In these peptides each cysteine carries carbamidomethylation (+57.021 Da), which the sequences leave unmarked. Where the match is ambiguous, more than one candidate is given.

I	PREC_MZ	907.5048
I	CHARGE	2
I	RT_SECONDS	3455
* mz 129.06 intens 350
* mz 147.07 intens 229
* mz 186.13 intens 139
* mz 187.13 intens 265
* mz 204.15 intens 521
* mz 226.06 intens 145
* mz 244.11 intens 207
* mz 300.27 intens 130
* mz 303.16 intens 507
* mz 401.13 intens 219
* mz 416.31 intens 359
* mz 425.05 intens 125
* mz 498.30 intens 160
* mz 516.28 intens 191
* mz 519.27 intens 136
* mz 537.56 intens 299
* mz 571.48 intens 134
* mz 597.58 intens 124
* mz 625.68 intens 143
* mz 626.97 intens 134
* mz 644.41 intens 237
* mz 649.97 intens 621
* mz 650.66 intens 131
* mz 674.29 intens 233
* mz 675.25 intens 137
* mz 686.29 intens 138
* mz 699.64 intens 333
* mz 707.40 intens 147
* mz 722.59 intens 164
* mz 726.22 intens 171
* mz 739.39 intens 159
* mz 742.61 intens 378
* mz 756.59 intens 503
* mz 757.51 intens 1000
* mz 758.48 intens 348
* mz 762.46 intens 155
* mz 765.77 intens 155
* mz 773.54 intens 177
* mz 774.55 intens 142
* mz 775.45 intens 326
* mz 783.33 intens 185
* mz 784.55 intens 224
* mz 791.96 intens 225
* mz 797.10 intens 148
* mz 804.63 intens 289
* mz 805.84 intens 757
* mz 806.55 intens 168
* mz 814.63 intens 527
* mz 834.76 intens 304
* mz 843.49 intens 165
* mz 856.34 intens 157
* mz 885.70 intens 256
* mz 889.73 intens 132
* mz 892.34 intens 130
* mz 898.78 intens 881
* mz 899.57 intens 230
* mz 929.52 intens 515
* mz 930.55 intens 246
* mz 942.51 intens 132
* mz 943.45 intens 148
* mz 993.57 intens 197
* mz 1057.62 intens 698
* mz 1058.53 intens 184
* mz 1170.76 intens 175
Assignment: GELTDKIKGNVNELVGK
Est. probability: 99%
PTMs: none; Mass error: +0.3 ppm; Explained intensity: 54%
Peak assignments:
147.07  y1
204.15  y2
303.16  y3
416.31  y4
929.52  y9
1057.62  y10
1170.76  y11
649.97  y12^2
707.40  y13^2
814.63  y15^2
187.13  b2
300.27  b3
401.13  b4
516.28  b5
644.41  b6
757.51  b7
942.51  b9
756.59  b14^2
834.76  b16^2
129.06  y1-H2O
186.13  y2-H2O
498.30  b5-H2O
739.39  b7-H2O
898.78  precursor-H2O^2
930.55  y9 M+1
1058.53  y10 M+1

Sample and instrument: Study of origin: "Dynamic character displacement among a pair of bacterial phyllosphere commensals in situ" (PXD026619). Organisms in this study: Rhizobium sp. Leaf68 and Sphingomonas sp. Leaf257. The digestion used trypsin. Fragmentation by HCD; spectra measured on Orbitrap Fusion. Expect fragment mass errors of up to 0.5 m/z.